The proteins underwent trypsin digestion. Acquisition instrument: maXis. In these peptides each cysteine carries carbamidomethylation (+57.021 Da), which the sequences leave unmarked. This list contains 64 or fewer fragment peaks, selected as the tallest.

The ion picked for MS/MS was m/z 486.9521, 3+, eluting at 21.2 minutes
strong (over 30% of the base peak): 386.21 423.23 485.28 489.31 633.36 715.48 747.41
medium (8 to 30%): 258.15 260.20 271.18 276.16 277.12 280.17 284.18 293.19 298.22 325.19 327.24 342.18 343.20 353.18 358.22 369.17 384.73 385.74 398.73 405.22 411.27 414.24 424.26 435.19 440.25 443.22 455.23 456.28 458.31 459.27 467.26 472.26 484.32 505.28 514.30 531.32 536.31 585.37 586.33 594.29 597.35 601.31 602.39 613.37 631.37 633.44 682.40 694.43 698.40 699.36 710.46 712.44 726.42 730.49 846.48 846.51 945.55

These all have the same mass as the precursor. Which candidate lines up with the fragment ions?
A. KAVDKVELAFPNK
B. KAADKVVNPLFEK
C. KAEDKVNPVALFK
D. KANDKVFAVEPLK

B (KAADKVVNPLFEK). For the b and y ions, the match counts are 2 for A, 11 for B, 0 for C and 1 for D.

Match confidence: very strong, 99%
Peaks accounted for:
y2 276.16
y3 423.23
y4 536.31
y5 633.36
y6 747.41
y7 846.48
y8 945.55
b3 271.18
b4 386.21
b5 514.30
b6 613.37
b7 712.44
y2-H2O 258.15
y10-NH3 2+ 586.33
b4-NH3 369.17
b7-H2O 694.43
b8-NH3 2+ 405.22
int NPL 325.19
int KVV 327.24
int DKV 343.20
int VNPL 424.26
int NPLF 472.26
Further peaks fit a co-eluting peptide: KMLLTQIK [z=2] - y4 489.31, y5 602.39, y6 715.48, y7 846.51